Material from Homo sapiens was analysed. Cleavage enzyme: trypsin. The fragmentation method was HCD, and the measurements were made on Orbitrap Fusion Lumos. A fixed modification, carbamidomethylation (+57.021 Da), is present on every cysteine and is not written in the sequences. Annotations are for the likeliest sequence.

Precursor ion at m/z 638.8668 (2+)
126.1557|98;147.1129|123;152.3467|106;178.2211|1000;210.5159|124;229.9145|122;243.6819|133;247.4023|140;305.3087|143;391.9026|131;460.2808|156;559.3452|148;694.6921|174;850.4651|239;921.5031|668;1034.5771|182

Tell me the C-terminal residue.
K = lysine.

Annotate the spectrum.
147.1129 = y1; 460.2808 = y4; 559.3452 = y5; 850.4651 = y7; 921.5031 = y8

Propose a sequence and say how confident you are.
K[GG]LAYQVLAEK
Estimated probability: 99%

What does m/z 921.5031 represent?
For m/z 921.5031, the assignment is y8: the last 8 residues (AYQVLAEK), charge 1+.

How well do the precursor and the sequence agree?
Calc. m/z 638.8666, error +0.3 ppm.